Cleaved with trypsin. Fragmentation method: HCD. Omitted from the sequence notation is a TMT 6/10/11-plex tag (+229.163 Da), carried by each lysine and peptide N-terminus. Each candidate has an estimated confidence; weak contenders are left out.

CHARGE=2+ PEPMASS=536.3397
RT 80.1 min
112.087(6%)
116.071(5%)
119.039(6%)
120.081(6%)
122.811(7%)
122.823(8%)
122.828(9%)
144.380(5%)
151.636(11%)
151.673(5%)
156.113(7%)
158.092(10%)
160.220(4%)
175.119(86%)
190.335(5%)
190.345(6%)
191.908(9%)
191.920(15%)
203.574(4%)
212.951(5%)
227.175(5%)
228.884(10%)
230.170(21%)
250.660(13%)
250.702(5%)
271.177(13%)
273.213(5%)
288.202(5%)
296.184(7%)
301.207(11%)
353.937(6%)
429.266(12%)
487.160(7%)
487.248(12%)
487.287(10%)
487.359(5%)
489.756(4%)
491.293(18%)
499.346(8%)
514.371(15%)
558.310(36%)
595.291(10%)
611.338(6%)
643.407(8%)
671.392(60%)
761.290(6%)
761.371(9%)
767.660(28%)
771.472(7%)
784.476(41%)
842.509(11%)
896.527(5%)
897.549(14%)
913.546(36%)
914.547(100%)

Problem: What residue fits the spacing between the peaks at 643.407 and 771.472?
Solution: The two peaks differ by 128.065; this matches glutamine (Q), residue mass 128.059.

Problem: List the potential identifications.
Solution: AQELILR (confident, 99%)

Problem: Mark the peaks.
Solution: 175.119 -> y1, 288.202 -> y2, 514.371 -> y4, 643.407 -> y5, 771.472 -> y6, 301.207 -> b1, 429.266 -> b2, 558.310 -> b3, 671.392 -> b4, 784.476 -> b5, 158.092 -> y1-NH3, 271.177 -> y2-NH3, 273.213 -> a1, 227.175 -> internal LI, 112.087 -> imm R-NH3, 230.170 -> whole tag

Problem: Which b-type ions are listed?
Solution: b1, b2, b3, b4 and b5.

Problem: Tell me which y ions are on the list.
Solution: y1, y2, y4, y5 and y6.

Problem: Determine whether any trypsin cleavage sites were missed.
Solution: It has none.

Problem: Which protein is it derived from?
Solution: protein-serine/threonine phosphatase (BWR10_07875, A0AAX0K2K5), residues 218 to 224 (not unique: other genes encoding it, 2).